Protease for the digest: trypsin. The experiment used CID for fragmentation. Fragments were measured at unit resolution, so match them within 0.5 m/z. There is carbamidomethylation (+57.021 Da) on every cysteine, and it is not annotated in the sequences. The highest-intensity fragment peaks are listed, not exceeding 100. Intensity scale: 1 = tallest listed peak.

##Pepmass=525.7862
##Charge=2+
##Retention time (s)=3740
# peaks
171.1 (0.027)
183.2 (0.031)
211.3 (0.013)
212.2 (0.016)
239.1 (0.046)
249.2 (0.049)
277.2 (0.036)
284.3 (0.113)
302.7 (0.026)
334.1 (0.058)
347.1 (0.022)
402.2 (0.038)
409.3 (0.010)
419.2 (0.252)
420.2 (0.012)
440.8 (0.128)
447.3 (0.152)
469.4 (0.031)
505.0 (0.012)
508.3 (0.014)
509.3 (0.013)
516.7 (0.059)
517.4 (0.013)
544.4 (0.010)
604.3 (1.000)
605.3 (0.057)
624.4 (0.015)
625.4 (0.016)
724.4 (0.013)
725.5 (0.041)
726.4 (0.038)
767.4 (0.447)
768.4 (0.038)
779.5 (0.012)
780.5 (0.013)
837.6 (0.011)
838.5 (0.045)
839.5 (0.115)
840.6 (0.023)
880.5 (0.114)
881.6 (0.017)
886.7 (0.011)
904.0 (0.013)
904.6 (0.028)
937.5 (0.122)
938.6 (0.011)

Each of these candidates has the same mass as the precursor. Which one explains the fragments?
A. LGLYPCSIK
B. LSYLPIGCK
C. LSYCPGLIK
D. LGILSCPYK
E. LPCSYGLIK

LGLYPCSIK, choice A.

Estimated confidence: high
Fragment matches: y3 = 347.1; y5 = 604.3; y5^2 = 302.7; y6 = 767.4; y7 = 880.5; y7^2 = 440.8; y8 = 937.5; y8^2 = 469.4; b2 = 171.1; b3 = 284.3; b4 = 447.3; b5 = 544.4; b8 = 904.6; a4 = 419.2; y5 M+1 = 605.3; y6 M+1 = 768.4; y7 M+1 = 881.6; y8 M+1 = 938.6